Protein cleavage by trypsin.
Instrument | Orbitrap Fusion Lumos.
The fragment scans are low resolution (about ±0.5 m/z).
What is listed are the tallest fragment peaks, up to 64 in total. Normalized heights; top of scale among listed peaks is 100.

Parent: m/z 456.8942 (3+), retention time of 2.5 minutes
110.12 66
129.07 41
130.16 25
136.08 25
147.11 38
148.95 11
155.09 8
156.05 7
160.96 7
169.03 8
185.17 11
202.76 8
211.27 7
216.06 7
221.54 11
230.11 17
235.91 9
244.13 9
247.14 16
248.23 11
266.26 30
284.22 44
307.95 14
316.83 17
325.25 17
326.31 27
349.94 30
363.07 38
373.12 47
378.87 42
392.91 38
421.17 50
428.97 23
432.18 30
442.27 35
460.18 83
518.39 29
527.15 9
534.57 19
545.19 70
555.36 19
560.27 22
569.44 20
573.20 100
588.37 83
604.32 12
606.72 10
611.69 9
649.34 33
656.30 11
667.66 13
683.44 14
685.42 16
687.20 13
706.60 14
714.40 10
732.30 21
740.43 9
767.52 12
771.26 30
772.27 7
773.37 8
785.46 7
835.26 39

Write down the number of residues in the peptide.
Residues: 11.

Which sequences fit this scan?
* RSESLM[Oxidation]DIHHK (99%)

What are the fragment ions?
y1 (147.11); y2 (284.22); y3 (421.17); y5 (649.34); y5++ (325.25); y10++ (606.72); b2 (244.13); b3 (373.12); b4 (460.18); b5 (573.20); b7 (835.26); b10++ (611.69); a2 (216.06); a4 (432.18); a1 or y1-H2O (129.07); y6+++ or y2-H2O (266.26); imm(H) (110.12)

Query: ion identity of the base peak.
Assignment for m/z 573.20: b5, i.e. the first 5 residues (RSESL), charge 1+.

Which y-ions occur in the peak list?
y1, y2, y3, y5 and y10.

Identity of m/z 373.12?
The peak at m/z 373.12 belongs to b3, i.e. the first 3 residues (RSE), charge 1+.

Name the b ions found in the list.
b2, b3, b4, b5, b7 and b10.